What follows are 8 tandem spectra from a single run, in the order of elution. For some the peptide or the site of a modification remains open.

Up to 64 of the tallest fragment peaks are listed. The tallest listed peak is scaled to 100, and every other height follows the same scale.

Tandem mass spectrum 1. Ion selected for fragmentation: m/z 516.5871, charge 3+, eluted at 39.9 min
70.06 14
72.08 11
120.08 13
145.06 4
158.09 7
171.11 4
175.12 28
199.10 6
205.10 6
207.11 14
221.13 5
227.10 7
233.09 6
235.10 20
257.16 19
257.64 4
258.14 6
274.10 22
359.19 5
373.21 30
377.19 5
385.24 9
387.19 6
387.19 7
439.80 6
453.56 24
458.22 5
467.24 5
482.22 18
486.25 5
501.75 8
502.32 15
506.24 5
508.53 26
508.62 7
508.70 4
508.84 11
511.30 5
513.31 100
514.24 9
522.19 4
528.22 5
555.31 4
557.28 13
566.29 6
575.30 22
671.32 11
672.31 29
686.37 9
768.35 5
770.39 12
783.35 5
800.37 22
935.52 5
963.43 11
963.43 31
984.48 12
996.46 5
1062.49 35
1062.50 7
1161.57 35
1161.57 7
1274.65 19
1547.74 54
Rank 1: SGEIVVYQDGTHSR (confident, 99%)
Assignments: 145.06 b2, 158.09 y1-NH3, 175.12 y1, 274.10 b3, 387.19 b4, 482.22 y8++, 486.25 b5, 557.28 y5, 672.31 y6, 783.35 y7-NH3, 800.37 y7, 963.43 y8, 1062.49 y9, 1161.57 y10, 1274.65 y11, 1547.74 precursor

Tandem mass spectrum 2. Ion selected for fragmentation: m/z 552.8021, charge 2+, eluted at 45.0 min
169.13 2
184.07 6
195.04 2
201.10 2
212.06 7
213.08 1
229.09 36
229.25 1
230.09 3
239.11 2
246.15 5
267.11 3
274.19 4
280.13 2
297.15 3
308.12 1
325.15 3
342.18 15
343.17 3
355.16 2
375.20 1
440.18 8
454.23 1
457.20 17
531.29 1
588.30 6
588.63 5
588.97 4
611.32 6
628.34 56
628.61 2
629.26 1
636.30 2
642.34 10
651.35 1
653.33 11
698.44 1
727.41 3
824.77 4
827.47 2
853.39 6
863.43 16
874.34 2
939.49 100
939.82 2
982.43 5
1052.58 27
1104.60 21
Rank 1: KIPDIYEAR (probable, 90%)
Assignments: 246.15 y2, 375.20 y3, 651.35 y5, 863.43 y7, 1104.60 precursor

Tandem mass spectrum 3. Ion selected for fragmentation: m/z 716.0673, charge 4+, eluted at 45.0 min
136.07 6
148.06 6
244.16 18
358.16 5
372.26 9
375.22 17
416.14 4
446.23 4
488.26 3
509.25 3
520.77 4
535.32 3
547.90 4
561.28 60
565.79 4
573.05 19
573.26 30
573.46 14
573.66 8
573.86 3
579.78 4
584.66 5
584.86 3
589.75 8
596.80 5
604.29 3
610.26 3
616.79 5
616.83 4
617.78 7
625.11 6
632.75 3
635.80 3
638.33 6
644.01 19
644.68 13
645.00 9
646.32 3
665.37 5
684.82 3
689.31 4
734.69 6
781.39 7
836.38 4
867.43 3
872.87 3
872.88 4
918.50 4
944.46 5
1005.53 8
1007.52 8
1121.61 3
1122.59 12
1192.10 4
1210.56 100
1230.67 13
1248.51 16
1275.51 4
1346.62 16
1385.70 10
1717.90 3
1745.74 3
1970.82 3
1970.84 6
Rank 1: KNEHGDPIPEPSDHSGYFDHTPNDR (possible, 60%) or anything else (possible, 40%)
Assignments: 509.25 b4, 836.38 y7-H2O, 872.87 y15++, 1970.82 y17

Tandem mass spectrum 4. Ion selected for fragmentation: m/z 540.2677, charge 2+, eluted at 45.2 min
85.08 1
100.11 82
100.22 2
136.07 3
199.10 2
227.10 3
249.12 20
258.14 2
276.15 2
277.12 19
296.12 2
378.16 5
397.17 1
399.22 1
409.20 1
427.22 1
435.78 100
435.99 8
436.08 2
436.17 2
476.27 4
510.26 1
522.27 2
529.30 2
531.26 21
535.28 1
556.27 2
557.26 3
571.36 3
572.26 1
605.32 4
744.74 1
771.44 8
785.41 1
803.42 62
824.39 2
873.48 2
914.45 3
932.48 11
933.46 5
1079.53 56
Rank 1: FETPESLEK (confident, 99%)
Assignments: 249.12 a2, 258.14 y2-H2O, 276.15 y2, 277.12 b2, 378.16 b3, 427.22 internal PESL, 476.27 y4, 531.26 precursor-H2O++, 605.32 y5, 785.41 y7-H2O, 803.42 y7, 914.45 y8-H2O, 1079.53 precursor

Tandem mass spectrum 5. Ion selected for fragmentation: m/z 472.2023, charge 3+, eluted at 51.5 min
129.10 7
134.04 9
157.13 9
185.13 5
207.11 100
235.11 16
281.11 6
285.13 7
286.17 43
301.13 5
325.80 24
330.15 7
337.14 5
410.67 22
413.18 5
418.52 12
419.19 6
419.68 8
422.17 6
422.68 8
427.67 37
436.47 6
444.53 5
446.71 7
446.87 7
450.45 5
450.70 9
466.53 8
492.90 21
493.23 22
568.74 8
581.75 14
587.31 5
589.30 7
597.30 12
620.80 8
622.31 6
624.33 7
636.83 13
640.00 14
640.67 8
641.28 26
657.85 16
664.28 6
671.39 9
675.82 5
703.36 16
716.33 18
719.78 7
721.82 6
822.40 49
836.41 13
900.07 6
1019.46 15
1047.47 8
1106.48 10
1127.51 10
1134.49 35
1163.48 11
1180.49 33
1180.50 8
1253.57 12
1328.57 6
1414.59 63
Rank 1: SFEDKFHNEFD (probable, 90%)
Assignments: 207.11 a2, 235.11 b2, 281.11 y2, 466.53 precursor-NH3+++, 581.75 y9-H2O++, 641.28 b10++, 664.28 y10++, 1106.48 a9, 1134.49 b9, 1163.48 y9-NH3, 1180.49 y9, 1414.59 precursor

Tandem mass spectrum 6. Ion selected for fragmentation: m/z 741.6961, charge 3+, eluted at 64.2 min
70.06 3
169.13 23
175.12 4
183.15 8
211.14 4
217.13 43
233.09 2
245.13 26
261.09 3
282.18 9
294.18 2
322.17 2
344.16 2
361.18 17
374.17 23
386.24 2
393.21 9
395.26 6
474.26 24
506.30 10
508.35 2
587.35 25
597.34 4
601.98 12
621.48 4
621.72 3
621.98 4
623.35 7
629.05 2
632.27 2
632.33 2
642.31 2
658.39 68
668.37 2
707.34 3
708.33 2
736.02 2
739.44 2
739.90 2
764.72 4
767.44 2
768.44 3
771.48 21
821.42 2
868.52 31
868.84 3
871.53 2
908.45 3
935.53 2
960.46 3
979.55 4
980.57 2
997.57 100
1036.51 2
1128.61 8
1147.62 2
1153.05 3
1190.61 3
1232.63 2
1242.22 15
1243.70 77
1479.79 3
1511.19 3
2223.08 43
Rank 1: RLEDQFGNINQSLDEFAAR (probable, 90%)
Assignments: 175.12 y1, 642.31 b5, 708.33 y6, 736.02 precursor-NH3+++, 821.42 y7, 908.45 y8, 960.46 b8, 1036.51 y9, 2223.08 precursor

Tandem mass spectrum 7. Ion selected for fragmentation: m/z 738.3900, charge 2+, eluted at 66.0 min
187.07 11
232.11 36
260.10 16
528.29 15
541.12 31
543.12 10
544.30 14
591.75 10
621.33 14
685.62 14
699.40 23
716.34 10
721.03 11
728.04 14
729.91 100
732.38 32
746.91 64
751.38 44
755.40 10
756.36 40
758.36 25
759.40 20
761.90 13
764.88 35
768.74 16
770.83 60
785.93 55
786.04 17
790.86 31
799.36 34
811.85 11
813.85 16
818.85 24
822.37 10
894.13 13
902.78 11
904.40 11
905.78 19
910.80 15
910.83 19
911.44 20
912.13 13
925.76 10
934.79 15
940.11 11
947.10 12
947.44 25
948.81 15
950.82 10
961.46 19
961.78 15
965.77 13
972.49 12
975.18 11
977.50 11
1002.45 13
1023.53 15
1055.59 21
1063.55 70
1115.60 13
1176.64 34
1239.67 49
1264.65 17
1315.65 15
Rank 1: EGLISTAQLMDLGK (possible, 60%) or anything else (possible, 40%)
Assignments: 187.07 b2, 1063.55 y10, 1176.64 y11

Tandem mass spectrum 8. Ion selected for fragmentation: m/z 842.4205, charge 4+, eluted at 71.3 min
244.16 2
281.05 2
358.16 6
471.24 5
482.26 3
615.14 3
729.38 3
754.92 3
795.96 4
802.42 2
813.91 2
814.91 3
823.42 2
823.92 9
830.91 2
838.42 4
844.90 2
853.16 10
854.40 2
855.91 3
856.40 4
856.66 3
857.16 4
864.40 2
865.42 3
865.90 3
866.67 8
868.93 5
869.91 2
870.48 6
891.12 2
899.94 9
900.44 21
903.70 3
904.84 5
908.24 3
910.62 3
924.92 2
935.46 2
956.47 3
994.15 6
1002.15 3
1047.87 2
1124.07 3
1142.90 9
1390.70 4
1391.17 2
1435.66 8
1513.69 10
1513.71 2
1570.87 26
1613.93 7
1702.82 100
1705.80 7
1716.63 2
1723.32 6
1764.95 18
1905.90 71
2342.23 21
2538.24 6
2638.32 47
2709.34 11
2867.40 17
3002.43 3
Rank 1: GLESISAAPSLGGVESLATLPIDTSHGSVSQDDR (probable, 90%)
Assignments: 482.26 b5-H2O, 729.38 b8, 855.91 y16-NH3++, 864.40 y16++, 899.94 y17++, 956.47 y18++, 994.15 y30+++, 1390.70 y28++, 1513.69 y14, 2638.32 y26, 2709.34 y27, 2867.40 y29

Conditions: Organism of origin: Cuniculiplasma divulgatum. The study asks how the acidophilic archaeon Cuniculiplasma divulgatum responds to a short cold shock. Triplicate exponential cultures grown at 37 °C were split; one half was placed at 0 °C for 3 h while the other half stayed at 37 °C, and intracellular proteomes were compared by label-free quantification. Cells bead-beaten in ammonium bicarbonate with protease inhibitors; RapiGest denaturation, DTT/iodoacetamide, overnight trypsin digestion; glycophosphorylase B standard spiked; nanoACQUITY UPLC with SYNAPT G2-Si label-free quantification. Experimental condition: strain: S5 (JCM 30642T); material: cells; medium: modified DSMZ medium 88. Digest: trypsin.